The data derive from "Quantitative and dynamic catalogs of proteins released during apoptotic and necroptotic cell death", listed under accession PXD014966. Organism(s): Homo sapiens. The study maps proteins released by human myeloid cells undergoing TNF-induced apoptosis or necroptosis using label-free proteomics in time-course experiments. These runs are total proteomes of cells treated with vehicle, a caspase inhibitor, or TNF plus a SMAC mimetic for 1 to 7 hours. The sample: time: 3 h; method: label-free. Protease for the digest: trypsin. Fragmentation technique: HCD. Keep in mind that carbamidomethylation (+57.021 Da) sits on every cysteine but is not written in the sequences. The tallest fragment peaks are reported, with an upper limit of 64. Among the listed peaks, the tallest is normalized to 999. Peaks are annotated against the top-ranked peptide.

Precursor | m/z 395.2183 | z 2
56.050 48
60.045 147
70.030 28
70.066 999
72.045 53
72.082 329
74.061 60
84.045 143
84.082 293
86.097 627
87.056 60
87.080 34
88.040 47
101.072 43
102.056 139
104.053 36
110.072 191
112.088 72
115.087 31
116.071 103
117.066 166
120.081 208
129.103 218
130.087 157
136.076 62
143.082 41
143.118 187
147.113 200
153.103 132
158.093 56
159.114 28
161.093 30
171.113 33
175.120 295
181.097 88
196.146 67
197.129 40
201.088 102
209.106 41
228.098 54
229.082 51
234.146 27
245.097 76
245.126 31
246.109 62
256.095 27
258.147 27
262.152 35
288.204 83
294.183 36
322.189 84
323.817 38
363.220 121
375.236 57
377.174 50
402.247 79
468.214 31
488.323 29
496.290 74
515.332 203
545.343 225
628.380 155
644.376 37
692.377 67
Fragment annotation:
y1+ 175.120
y2+ 262.152
y3+ 375.236
y4+ 488.323
y5+ 545.343
y6+ 692.377
b2+ 245.097
y1-NH3+ 158.093
y2-NH3+ 245.126
y6-CH4SO+ 628.380
b2-CH4SO+ 181.097
parent-CH4SO++ 363.220
Imm-S 60.045
Imm-P 70.066
Imm-L/I 86.097
Imm-M 104.053
Imm-R-NH3 112.088
What it could be:
- PM[Oxidation]GLLSR (highly likely, 90%)
Molecular formula: C33H60N10O10S; Calculated monoisotopic mass: 788.4215 Da; Bonds covered: 6 of 6; Observed mass: 788.422 Da; Order not fixed by the main ion series: none